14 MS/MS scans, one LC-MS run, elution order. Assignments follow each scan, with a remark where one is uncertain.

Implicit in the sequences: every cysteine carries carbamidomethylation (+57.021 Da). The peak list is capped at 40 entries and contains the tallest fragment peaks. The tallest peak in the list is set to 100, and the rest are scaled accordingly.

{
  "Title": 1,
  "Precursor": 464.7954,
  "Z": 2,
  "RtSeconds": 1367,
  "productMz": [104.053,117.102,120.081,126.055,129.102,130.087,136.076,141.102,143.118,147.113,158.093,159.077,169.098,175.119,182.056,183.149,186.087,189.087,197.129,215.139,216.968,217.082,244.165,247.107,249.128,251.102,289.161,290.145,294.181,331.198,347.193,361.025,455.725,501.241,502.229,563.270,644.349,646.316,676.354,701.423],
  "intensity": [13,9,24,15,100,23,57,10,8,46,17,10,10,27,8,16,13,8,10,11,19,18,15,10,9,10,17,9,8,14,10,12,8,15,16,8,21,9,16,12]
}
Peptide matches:
* KVVISAPSK, probability 65%
Assigned peaks: 129.102: y1-H2O+, 147.113: y1+, 130.087: y1-NH3+, 331.198: y3+, 701.423: y7+

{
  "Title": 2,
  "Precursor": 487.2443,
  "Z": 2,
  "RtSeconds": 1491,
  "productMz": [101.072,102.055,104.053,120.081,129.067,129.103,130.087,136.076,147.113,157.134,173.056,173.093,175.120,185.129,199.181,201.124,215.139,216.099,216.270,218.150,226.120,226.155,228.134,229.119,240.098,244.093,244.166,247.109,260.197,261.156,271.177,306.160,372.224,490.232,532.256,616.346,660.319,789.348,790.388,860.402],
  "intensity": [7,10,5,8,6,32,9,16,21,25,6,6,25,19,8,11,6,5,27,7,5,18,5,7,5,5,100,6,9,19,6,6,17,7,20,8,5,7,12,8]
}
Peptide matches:
* LAEQPEMR, probability 95%
Modifications: none
Chemical formula: C40H68N12O14S
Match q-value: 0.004
Assigned peaks: 175.120: y1+, 157.134: a2+, 532.256: y4+, 185.129: b2+, 102.055: imm E, 860.402: y7+, 789.348: y6+, 101.072: imm Q, 306.160: y2+, 660.319: y5+, 104.053: imm M

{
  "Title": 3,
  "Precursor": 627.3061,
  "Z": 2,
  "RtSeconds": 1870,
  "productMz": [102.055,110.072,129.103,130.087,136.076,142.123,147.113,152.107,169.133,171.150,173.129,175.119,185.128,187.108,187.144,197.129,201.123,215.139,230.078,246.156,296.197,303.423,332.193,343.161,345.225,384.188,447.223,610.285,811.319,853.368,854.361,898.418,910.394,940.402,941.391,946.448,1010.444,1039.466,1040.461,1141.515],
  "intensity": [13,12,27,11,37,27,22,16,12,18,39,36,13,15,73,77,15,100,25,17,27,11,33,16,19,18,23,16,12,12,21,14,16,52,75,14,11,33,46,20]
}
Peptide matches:
* LTVSDEYNGQK, probability 99%
Modifications: none
Chemical formula: C53H84N14O21
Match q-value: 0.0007
Assigned peaks: 215.139: b2+, 197.129: b2-H2O+, 187.144: a2+, 940.402: y8+, 173.129: TV-CO internal, 136.076: imm Y, 1039.466: y9+, 332.193: y3+, 296.197: b3-H2O+, 129.103: y1-H2O+, 147.113: y1+, 201.123: TV internal, 187.108: VS internal, 102.055: imm E, 853.368: y7+, 130.087: y1-NH3+

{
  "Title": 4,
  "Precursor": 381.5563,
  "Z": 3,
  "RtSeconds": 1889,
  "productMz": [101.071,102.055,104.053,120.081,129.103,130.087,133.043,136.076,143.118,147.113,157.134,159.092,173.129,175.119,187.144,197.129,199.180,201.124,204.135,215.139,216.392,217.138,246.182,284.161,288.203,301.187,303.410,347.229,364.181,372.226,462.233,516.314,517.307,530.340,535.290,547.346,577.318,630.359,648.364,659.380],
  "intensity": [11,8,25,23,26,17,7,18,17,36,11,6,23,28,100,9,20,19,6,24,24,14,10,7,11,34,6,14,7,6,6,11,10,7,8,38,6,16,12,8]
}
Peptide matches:
* LEQIENLKR, probability 90%
Modifications: none
Chemical formula: C49H87N15O16
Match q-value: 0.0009
Assigned peaks: 175.119: y1+, 215.139: a2+, 101.071: imm Q, 659.380: y5+, 102.055: imm E, 530.340: y4+

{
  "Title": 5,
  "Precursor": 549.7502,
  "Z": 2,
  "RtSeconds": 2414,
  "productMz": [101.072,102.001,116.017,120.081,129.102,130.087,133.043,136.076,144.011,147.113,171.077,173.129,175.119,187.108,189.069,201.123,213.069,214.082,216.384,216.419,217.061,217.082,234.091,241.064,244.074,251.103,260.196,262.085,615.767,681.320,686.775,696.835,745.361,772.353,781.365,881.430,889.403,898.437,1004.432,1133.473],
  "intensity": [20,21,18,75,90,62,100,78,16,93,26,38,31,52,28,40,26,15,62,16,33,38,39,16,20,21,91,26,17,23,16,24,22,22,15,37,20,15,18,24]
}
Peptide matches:
* GCSIEDVYR, probability 50%
Assigned peaks: 133.043: imm C(cam), 136.076: imm Y, 881.430: y7+, 175.119: y1+, 681.320: y5+

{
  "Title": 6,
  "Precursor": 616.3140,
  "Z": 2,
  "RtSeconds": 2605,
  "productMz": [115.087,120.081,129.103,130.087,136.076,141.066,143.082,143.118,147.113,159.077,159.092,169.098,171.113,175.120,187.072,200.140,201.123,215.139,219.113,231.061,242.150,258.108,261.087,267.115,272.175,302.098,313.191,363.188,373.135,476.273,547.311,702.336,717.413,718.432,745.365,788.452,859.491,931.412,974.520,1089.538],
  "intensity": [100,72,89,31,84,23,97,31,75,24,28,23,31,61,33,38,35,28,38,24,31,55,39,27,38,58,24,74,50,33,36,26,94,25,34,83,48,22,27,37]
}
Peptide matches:
* DAADAVVSNIEK, probability 90%
Modifications: none
Chemical formula: C51H86N14O21
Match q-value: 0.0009
Assigned peaks: 129.103: y1-H2O+, 788.452: y7+, 147.113: y1+, 258.108: b3+, 373.135: b4+, 859.491: y8+, 187.072: b2+, 130.087: y1-NH3+, 974.520: y9+, 159.077: a2+

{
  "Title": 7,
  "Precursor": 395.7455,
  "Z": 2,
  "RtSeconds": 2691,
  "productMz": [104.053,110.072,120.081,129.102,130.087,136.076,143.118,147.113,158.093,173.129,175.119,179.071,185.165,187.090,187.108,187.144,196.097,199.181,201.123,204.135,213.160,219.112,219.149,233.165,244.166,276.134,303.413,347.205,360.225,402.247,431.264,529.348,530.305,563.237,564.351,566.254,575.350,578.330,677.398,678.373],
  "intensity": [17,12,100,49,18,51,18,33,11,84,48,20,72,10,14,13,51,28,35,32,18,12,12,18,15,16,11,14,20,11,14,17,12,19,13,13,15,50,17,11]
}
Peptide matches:
* IVFAGVGK, probability 90%
Modifications: none
Chemical formula: C38H63N9O9
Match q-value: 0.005
Assigned peaks: 120.081: imm F, 185.165: a2+, 578.330: y6+, 129.102: y1-H2O+, 147.113: y1+, 204.135: y2+, 360.225: b3+, 130.087: y1-NH3+, 213.160: b2+, 677.398: y7+, 276.134: FAG internal, 431.264: b4+, 187.108: y2-NH3+

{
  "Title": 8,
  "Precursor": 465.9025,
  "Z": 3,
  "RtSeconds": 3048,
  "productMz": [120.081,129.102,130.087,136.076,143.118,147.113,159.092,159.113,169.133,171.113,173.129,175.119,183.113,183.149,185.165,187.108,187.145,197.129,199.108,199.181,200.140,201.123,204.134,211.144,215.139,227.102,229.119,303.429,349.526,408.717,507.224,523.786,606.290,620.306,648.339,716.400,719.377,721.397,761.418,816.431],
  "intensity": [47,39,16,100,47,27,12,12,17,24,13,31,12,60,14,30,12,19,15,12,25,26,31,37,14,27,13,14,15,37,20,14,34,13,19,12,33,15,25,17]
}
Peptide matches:
* EGYPEVAEAFKR, probability 65%
Assigned peaks: 136.076: imm Y, 120.081: imm F, 175.119: y1+, 721.397: y6+, 349.526: y9+++, 523.786: y9++

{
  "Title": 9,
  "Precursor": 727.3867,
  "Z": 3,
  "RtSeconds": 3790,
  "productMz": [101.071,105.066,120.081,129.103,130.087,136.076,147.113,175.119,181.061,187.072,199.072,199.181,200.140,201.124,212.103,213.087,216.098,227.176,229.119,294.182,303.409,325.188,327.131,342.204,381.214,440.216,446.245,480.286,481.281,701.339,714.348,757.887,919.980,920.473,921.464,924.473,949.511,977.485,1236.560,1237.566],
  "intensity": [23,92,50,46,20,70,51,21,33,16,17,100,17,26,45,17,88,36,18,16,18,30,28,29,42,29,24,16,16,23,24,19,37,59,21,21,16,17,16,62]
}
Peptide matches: no peptide assigned

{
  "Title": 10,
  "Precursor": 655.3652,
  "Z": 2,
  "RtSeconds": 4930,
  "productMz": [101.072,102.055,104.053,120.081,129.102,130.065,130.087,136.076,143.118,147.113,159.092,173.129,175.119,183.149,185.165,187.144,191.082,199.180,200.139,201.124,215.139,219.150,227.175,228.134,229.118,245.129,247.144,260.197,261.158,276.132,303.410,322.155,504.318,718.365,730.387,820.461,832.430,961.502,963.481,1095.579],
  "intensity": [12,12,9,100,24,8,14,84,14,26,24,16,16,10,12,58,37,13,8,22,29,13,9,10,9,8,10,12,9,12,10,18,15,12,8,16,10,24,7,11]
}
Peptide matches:
* TLFQLQTMLSK, probability 90%
Modifications: none
Chemical formula: C59H100N14O17S
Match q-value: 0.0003
Assigned peaks: 120.081: imm F, 187.144: a2+, 215.139: b2+, 147.113: y1+, 129.102: y1-H2O+, 820.461: y7+, 130.087: y1-NH3+, 101.072: imm Q, 1095.579: y9+, 104.053: imm M

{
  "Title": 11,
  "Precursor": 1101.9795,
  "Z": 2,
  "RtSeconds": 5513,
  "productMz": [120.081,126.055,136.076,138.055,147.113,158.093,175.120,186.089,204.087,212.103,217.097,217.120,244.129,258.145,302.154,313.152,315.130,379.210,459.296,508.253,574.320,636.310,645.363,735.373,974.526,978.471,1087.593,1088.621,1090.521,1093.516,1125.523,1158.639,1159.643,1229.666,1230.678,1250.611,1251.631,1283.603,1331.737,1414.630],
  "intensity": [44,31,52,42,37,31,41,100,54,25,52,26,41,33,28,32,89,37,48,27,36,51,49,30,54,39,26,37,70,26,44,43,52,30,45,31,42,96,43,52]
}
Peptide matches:
* NAELDDMMGTFNEVQEGFR, probability 99%
Modifications: none
Chemical formula: C92H139N25O34S2
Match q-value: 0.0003
Assigned peaks: 186.089: b2+, 1283.603: y11+, 315.130: b3+, 1414.630: y12+, 636.310: y5+, 1125.523: y9+, 120.081: imm F, 175.120: y1+, 978.471: y8+, 379.210: y3+, 158.093: a2+, 735.373: y6+, 508.253: y4+

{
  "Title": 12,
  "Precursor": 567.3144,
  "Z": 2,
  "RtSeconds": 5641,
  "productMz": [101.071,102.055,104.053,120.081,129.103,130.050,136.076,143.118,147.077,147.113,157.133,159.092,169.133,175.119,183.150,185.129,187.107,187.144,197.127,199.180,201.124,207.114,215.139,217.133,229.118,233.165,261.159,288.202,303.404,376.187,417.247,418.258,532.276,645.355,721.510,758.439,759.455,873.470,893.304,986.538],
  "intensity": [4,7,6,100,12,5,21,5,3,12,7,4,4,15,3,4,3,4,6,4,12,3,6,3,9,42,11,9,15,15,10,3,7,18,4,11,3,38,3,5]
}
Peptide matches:
* FLDILDELR, probability 99%
Modifications: none
Chemical formula: C52H84N12O16
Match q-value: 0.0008
Assigned peaks: 120.081: imm F, 233.165: a2+, 873.470: y7+, 645.355: y5+, 175.119: y1+, 376.187: b3+, 201.124: LD-CO internal, 261.159: b2+, 758.439: y6+, 417.247: y3+, 288.202: y2+, 229.118: LD internal, 532.276: y4+, 102.055: imm E, 986.538: y8+

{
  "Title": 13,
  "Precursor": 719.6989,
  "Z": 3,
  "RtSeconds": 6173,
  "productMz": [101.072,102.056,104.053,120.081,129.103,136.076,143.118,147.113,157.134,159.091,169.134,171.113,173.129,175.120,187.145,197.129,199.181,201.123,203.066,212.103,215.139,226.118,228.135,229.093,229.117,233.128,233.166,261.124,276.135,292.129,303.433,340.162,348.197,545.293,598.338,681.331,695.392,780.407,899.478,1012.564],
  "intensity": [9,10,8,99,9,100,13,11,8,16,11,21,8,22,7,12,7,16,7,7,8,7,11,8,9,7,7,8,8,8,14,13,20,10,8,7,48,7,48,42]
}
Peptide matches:
* SDYPNQINNVIGFPYIFR, probability 90%
Modifications: none
Chemical formula: C101H145N25O28
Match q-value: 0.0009
Assigned peaks: 136.076: imm Y, 120.081: imm F, 695.392: y5+, 899.478: y7+, 1012.564: y8+, 175.120: y1+, 171.113: IG internal, 348.197: y5++, 340.162: PNQ internal, 143.118: IG-CO internal, 228.135: IN internal, 101.072: imm Q, 261.124: YP internal, 229.093: NN internal, 598.338: y4+, 233.128: YP-CO internal, 681.331: PNQINN internal, 212.103: PN internal, 203.066: b2+

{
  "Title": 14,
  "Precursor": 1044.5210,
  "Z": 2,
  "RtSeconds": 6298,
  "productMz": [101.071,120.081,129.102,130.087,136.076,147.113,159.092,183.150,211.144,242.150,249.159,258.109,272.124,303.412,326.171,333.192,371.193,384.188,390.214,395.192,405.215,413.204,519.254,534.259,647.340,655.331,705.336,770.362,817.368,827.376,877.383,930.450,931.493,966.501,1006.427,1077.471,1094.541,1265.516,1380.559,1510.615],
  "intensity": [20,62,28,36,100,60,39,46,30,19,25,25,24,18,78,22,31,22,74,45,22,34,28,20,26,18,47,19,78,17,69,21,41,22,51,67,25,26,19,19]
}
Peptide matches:
* NSSLIYSDEIGGLVASMGFK, probability 60%
* QIWQGRDLCIIEGEQSR, probability 10%
The fragments do not clearly separate these candidates.
Assigned peaks for the leading candidate: 136.076: imm Y, 120.081: imm F, 147.113: y1+, 130.087: y1-NH3+, 129.102: y1-H2O+, 384.188: b4-H2O+, 966.501: y10+, 333.192: y3-H2O+

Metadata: The peptides come from proteins digested with trypsin. Fragmentation was carried out by HCD.